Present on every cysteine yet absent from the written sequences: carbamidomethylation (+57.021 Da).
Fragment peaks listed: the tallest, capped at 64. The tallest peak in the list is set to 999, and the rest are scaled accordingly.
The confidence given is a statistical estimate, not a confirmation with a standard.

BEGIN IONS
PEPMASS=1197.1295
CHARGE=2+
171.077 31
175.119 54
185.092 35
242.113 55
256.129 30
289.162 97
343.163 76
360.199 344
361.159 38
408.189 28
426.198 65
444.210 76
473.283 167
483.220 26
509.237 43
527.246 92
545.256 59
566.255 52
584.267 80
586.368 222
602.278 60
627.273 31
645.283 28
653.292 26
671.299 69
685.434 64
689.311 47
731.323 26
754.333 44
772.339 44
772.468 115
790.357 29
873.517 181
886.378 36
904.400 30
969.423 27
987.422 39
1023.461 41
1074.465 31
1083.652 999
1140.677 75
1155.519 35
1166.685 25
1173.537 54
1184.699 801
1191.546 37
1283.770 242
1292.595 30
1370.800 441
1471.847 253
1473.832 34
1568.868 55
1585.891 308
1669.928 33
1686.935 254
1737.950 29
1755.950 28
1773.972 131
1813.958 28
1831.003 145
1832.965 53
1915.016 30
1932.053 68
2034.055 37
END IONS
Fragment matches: 175.119 (y1); 289.162 (y2); 360.199 (y3); 473.283 (y4); 586.368 (y5); 685.434 (y6); 772.468 (y7); 873.517 (y8); 1083.652 (y10); 1184.699 (y11); 1283.770 (y12); 1370.800 (y13); 1471.847 (y14); 1585.891 (y15); 1686.935 (y16); 1773.972 (y17); 1831.003 (y18); 1932.053 (y19); 1023.461 (b11); 2034.055 (b21); 1166.685 (y11-H2O); 1568.868 (y15-NH3); 1755.950 (y17-H2O); 1813.958 (y18-NH3); 1915.016 (y19-NH3); 171.077 (b2-H2O); 242.113 (b3-H2O); 343.163 (b4-H2O); 444.210 (b5-H2O); 545.256 (b6-H2O); 602.278 (b7-H2O); 689.311 (b8-H2O); 790.357 (b9-H2O); 904.400 (b10-H2O); 1191.546 (b13-H2O); 1292.595 (b14-H2O)
Peptide: STATTTGSTNTSVTPITSVLIANR
Estimated confidence: 99%
Molecular formula: C99H173N29O39; Theoretical neutral mass: 2392.2445 Da; Precursor error: -0.0 ppm; Matched intensity: 82%; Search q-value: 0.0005; Protein match: Uncharacterized protein (SMACR_01282, A0A8S8ZXI4); Organism: Sordaria macrospora; Measured neutral mass: 2392.244 Da; Cleavage: one end was not made by the enzyme

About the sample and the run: This one is from Sordaria macrospora. Sample details: material: mycelium; medium: Sordaria Westergaard's medium with 50 nM biotin and 40 mg/L arginine; time: 4 days growth; treatment: biotin boost 10 µM, 30 min; extract: biotin affinity purification (Strep-Tactin). Digestion of the proteins employed trypsin. Spectrometer: Q Exactive HF. Multiply charged fragments may be listed at their singly charged m/z, since the data were charge-deconvoluted.